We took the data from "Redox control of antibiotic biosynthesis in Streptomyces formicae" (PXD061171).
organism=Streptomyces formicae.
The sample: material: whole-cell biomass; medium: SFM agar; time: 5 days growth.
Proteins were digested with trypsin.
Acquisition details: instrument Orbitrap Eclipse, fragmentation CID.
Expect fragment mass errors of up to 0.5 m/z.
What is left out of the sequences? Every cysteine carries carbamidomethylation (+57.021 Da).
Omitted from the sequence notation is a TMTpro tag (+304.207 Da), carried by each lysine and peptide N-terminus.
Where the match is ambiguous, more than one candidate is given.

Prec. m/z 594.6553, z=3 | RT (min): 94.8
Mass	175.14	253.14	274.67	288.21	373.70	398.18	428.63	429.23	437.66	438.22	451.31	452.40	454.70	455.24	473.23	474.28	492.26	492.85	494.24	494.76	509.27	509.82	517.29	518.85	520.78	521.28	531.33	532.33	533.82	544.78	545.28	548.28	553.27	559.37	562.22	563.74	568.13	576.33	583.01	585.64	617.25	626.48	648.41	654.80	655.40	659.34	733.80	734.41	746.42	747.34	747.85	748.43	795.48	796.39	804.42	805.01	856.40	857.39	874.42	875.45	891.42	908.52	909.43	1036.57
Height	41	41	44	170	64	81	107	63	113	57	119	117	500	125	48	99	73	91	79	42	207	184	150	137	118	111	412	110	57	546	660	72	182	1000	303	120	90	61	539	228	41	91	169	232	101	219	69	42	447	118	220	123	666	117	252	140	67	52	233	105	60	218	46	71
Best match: DLDFLQSQGWLR, near certain
Modifications: only the fixed ones
Molecular formula: C75[13C]7H125N19[15N]2O23
Calculated monoisotopic mass: 1780.9433 Da
Backbone bonds with an ion: 9 of 11
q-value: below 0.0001
Protein's organism: Streptomyces formicae
Order not shown by the fragments: D1-D3
Fragment matches: b4 = 795.48; y6 = 746.42; y4 = 531.33; b7^2 = 562.22; b11^2 = 804.42; y7 = 874.42; b9^2 = 654.80; b10^2 = 747.85; y5 = 659.34; b5 = 908.52; b6-18^2 = 509.82; b7-18^2 = 553.27; y2 = 288.21; b3 = 648.41; b6^2 = 518.85; y6+i = 747.34; b4+i = 796.39; y7^2 = 437.66; y4+i = 532.33; y7+i = 875.45; y3 = 474.28; b8^2 = 626.48; y9^2 = 568.13; y8^2 = 494.24; b6 = 1036.57; y6^2 = 373.70; b5+i = 909.43; y1 = 175.14